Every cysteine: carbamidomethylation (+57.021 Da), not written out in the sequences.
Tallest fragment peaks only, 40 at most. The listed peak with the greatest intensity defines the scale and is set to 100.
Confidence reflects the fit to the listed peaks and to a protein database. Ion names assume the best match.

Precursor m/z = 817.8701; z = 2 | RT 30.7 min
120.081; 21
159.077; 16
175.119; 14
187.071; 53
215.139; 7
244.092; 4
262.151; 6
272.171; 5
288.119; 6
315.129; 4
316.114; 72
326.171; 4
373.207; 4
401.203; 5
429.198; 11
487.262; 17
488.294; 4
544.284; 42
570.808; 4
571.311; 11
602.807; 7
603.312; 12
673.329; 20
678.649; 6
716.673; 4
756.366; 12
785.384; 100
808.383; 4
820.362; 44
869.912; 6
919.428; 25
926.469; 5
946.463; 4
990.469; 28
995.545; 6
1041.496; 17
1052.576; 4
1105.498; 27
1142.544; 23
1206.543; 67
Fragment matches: 159.08 a2; 175.12 y1; 187.07 b2; 215.14 int. IT; 262.15 y2; 288.12 a3; 316.11 b3; 401.20 a4; 429.20 b4; 487.26 y4; 544.28 y5; 673.33 y6; 756.37 y7-CH4SO; 820.36 y7; 919.43 y8; 926.47 y9-CH4SO; 990.47 y9; 1041.50 y10-CH4SO; 1105.50 y10; 1142.54 y11-CH4SO; 1206.54 y11
ID: GEEITDAVM[+15.9949]EGPQSR (confidence 99%)
Elemental formula: C65H107N19O28S; Theoretical neutral mass: 1633.7254 Da; Precursor mass error: +0.2 ppm; Bonds covered: 12 of 14; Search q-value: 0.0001; Protein match: Ornithine carbamoyltransferase (argF, Q55497); Protein positions: 271-285; Taxon: Synechocystis sp.

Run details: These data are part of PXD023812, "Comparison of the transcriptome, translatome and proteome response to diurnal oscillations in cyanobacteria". The material is from Synechocystis sp. PCC 6803 substr. GT-I. The digestion used trypsin. Setup: Q Exactive HF, HCD.